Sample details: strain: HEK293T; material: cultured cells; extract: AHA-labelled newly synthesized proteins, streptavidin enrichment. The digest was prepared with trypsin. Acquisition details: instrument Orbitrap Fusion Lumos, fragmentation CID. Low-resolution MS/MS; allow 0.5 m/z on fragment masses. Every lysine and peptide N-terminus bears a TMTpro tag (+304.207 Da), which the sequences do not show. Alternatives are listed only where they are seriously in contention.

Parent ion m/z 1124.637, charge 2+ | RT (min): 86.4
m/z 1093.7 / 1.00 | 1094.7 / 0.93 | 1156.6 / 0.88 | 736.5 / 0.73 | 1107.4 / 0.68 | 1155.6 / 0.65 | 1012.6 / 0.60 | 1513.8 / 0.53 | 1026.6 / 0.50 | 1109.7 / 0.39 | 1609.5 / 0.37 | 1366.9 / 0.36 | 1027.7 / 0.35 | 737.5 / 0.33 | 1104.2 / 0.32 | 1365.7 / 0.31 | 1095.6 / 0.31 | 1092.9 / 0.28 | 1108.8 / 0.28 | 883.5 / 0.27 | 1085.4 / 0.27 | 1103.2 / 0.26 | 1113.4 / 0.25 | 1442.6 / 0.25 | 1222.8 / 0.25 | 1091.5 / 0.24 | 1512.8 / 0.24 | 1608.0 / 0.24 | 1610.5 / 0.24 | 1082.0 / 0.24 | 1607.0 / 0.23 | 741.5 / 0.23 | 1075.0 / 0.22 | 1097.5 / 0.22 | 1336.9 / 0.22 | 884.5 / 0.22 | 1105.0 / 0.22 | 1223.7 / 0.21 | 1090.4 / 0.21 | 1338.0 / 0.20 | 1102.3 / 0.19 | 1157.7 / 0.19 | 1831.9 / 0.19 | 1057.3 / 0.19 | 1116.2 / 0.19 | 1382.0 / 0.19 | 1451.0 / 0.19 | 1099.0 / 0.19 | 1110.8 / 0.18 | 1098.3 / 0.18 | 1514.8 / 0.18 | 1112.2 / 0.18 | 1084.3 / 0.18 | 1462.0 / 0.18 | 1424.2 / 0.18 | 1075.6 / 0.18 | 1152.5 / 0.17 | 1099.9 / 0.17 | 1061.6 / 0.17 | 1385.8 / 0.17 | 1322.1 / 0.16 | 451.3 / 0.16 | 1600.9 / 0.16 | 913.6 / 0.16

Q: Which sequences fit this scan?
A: {"ISSSSFIEPIFPTSK": 0.99}

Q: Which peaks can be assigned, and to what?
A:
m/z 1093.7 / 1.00 y7 | 1094.7 / 0.93 none | 1156.6 / 0.88 none | 736.5 / 0.73 y4 | 1107.4 / 0.68 none | 1155.6 / 0.65 b8 | 1012.6 / 0.60 none | 1513.8 / 0.53 none | 1026.6 / 0.50 b7 | 1109.7 / 0.39 none | 1609.5 / 0.37 none | 1366.9 / 0.36 none | 1027.7 / 0.35 b7 isotope | 737.5 / 0.33 y4 isotope | 1104.2 / 0.32 none | 1365.7 / 0.31 b10 | 1095.6 / 0.31 none | 1092.9 / 0.28 none | 1108.8 / 0.28 none | 883.5 / 0.27 y5 | 1085.4 / 0.27 none | 1103.2 / 0.26 none | 1113.4 / 0.25 none | 1442.6 / 0.25 none | 1222.8 / 0.25 y8 | 1091.5 / 0.24 none | 1512.8 / 0.24 b11 | 1608.0 / 0.24 none | 1610.5 / 0.24 none | 1082.0 / 0.24 none | 1607.0 / 0.23 none | 741.5 / 0.23 none | 1075.0 / 0.22 none | 1097.5 / 0.22 none | 1336.9 / 0.22 none | 884.5 / 0.22 none | 1105.0 / 0.22 none | 1223.7 / 0.21 y8 isotope | 1090.4 / 0.21 none | 1338.0 / 0.20 none | 1102.3 / 0.19 none | 1157.7 / 0.19 none | 1831.9 / 0.19 none | 1057.3 / 0.19 none | 1116.2 / 0.19 none | 1382.0 / 0.19 none | 1451.0 / 0.19 none | 1099.0 / 0.19 none | 1110.8 / 0.18 none | 1098.3 / 0.18 none | 1514.8 / 0.18 none | 1112.2 / 0.18 none | 1084.3 / 0.18 none | 1462.0 / 0.18 none | 1424.2 / 0.18 none | 1075.6 / 0.18 y7-18 | 1152.5 / 0.17 none | 1099.9 / 0.17 none | 1061.6 / 0.17 none | 1385.8 / 0.17 none | 1322.1 / 0.16 none | 451.3 / 0.16 y1 | 1600.9 / 0.16 none | 913.6 / 0.16 b6

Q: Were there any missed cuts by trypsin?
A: No missed cleavages.

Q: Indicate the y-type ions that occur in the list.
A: y1, y4, y5, y7 and y8.

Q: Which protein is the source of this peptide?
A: Protein O-mannosyl-transferase TMTC3 (TMTC3, Q6ZXV5), residues 819 to 833.

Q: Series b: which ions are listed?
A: b6, b7, b8, b10 and b11.